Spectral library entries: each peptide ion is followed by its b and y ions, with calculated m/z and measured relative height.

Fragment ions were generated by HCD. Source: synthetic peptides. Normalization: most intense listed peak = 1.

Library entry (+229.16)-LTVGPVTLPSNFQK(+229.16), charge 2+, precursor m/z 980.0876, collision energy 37
1616.921 | 0.040 y13
1583.899 | 0.010 b13
1515.873 | 0.040 y12
1416.805 | 0.160 y11
1359.783 | 0.110 y10
1308.772 | 0.020 b11
1262.731 | 0.020 y9
1163.662 | 0.150 y8
1062.615 | 0.140 y7
1010.645 | 0.190 b8
949.530 | 1.000 y6
897.561 | 0.290 b7
852.478 | 0.060 y5
796.513 | 0.180 b6
765.446 | 0.100 y4
697.445 | 0.040 b5
651.403 | 0.150 y3
600.392 | 0.420 b4
543.370 | 0.410 b3
504.334 | 0.210 y2
444.302 | 0.750 b2
376.276 | 0.420 y1
343.254 | 0.460 b1

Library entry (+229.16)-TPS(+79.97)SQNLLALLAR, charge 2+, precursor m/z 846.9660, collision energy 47
1098.663 | 0.070 y10
1011.631 | 0.040 y9
924.403 | 0.050 b6
883.572 | 0.100 y8
769.529 | 0.100 y7
656.445 | 0.170 y6
543.361 | 0.250 y5
472.324 | 0.170 y4
428.271 | 0.020 b2
359.240 | 0.190 y3
331.218 | 0.970 b1
246.156 | 0.210 y2
175.119 | 1.000 y1

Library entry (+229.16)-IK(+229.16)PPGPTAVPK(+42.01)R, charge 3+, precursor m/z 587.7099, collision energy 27
1061.610 | 0.340 y10
964.557 | 0.140 y9
867.505 | 0.100 y8
810.483 | 0.240 y7
794.005 | 0.140 b11++
713.430 | 0.070 y6
709.938 | 0.430 y11++
700.512 | 0.230 b2
660.426 | 0.920 b9++
612.383 | 0.100 y5
610.892 | 0.590 b8++
575.373 | 0.220 b7++
541.346 | 0.040 y4
531.309 | 0.680 y10++
476.323 | 0.660 b5++
442.277 | 0.160 y3
405.745 | 0.110 y7++
399.286 | 0.210 b3++
350.760 | 1.000 b2++
343.254 | 0.190 b1
175.119 | 0.360 y1

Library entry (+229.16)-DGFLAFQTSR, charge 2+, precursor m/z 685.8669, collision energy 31
1196.615 | 0.170 b9
1109.583 | 0.180 b8
1026.537 | 0.900 y9
1008.535 | 0.370 b7
969.515 | 0.130 y8
880.477 | 0.520 b6
822.447 | 0.260 y7
733.408 | 1.000 b5
709.363 | 0.310 y6
662.371 | 0.510 b4
638.326 | 0.130 y5
549.287 | 0.350 b3
491.257 | 0.080 y4
402.219 | 0.160 b2
363.199 | 0.080 y3
345.197 | 0.860 b1
262.151 | 0.080 y2
175.119 | 0.410 y1

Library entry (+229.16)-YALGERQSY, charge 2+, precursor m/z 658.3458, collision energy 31
923.458 | 1.000 y8
919.520 | 0.130 b6
852.421 | 0.450 y7
763.419 | 0.930 b5
739.337 | 0.420 y6
682.315 | 0.050 y5
634.376 | 0.390 b4
567.809 | 0.510 b8++
553.273 | 0.410 y4
524.293 | 0.280 b7++
464.271 | 0.540 b2
460.264 | 0.930 b6++
397.172 | 0.080 y3
393.234 | 0.530 b1
269.113 | 0.280 y2
182.081 | 0.220 y1

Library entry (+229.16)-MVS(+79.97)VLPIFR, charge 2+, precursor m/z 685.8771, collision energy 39
839.430 | 0.140 b5
744.477 | 0.230 y6
645.408 | 0.330 y5
532.324 | 0.660 y4
460.279 | 0.390 b2
435.271 | 0.060 y3
361.211 | 0.910 b1
322.187 | 0.180 y2
175.119 | 1.000 y1